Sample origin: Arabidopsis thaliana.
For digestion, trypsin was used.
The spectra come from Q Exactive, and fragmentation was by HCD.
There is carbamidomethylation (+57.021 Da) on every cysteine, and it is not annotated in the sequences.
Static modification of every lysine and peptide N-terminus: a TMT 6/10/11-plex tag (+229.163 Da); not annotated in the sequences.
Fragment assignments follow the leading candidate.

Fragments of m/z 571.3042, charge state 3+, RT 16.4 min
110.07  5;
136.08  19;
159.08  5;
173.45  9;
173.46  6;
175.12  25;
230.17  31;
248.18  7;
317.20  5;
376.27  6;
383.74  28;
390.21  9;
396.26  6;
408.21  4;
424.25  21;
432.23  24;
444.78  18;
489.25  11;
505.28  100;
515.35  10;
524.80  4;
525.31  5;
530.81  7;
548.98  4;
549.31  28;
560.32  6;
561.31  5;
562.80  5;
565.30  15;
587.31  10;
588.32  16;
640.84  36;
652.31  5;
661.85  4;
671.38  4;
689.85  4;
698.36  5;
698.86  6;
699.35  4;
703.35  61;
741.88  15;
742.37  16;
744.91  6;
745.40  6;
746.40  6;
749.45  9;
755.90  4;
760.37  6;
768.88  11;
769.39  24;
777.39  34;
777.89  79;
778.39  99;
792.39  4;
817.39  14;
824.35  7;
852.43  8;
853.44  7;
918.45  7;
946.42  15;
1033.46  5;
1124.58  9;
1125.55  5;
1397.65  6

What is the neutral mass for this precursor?
1710.891 Da, found by subtracting 1.00728 from the m/z and multiplying the difference by 3.

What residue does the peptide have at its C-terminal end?
R, arginine.

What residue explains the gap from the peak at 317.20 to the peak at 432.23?
Subtraction gives 115.03, which matches the residue mass of aspartate (D) (115.03).

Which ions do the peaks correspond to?
175.12 = y1 | 230.17 = tag ion | 317.20 = b1 | 383.74 = y4 2+ | 432.23 = b2 | 489.25 = b3 | 505.28 = y7 2+ | 515.35 = y2-NH3 | 560.32 = a4 | 562.80 = y8 2+ | 565.30 = parent-H2O 3+ | 588.32 = b4 | 640.84 = y10 2+ | 689.85 = y11-NH3 2+ | 698.36 = y11 2+ | 698.86 = y11 2+ 13C | 703.35 = b5 | 749.45 = y4-NH3 | 760.37 = b6 | 769.39 = b11 2+ | 817.39 = b7 | 946.42 = b8 | 1033.46 = b9 | 1124.58 = y8

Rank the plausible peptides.
SDGVDGGESFKR, probability 99%

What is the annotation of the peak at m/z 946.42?
The identity of the m/z 946.42 peak is b8: the first 8 residues (SDGVDGGE), charge 1+.

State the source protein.
Polyadenylate-binding protein-interacting protein 11 (CID11, Q9LPI5), residues 70 to 81; the same sequence is also encoded elsewhere (other genes: 3).

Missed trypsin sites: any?
Missed cleavages: 1; C-terminal to K11.

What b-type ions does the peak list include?
b1, b2, b3, b4, b5, b6, b7, b8, b9 and b11.